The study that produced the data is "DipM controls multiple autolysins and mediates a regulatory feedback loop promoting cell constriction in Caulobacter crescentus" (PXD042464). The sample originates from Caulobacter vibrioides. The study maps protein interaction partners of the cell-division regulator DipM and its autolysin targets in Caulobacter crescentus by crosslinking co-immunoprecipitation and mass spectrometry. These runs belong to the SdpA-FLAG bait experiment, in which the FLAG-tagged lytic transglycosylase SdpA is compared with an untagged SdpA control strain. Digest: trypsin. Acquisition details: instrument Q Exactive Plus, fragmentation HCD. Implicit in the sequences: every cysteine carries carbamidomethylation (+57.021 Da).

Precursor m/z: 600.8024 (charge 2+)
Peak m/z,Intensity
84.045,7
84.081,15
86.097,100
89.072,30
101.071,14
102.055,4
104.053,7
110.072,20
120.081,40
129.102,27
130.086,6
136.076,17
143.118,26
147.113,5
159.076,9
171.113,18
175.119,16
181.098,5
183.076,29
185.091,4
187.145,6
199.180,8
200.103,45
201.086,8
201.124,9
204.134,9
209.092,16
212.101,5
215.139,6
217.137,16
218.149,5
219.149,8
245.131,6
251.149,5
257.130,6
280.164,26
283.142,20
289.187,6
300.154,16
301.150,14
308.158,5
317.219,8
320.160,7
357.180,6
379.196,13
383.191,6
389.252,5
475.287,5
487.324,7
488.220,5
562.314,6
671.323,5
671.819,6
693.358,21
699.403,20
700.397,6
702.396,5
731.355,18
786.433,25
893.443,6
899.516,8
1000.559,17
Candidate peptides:
- (pyro)-QPVAEMSSVAAK (prob. 0.99)
PTMs: cyclisation to pyroglutamate on the N-terminus | Formula: C51H85N13O18S | Monoisotopic mass: 1199.5856 Da | Intensity explained: 25% | From protein: SalR-family ligand-binding transcriptional regulator (CCNA_02401, A0A0H3CAD0) | Protein positions: 304-315 | Precursor neutral mass: 1199.590 Da
Fragment assignments: 147.113 y1 +K, 218.149 y2 +A, 289.187 y3 +A, 475.287 y5 +SV, 562.314 y6 +S, 693.358 y7 +M, 893.443 y9 +AE, 209.092 b2 +(pyro)-QP, 308.158 b3 +V, 379.196 b4 +A, 129.102 y1-H2O, 130.086 y1-NH3, 201.124 y2-NH3, 84.045 a1, 181.098 a2, 280.164 a3, 84.081 K-NH3 immonium, 101.071 Q immonium, 102.055 E immonium, 104.053 M immonium
Probably co-isolated: AQTLSPDGLIGK/2 at m/z 600.34, with 200.103 b2, 204.134 y2, 301.150 b3, 317.219 y3, 487.324 y5, 699.403 y7, 786.433 y8, 899.516 y9, 1000.559 y10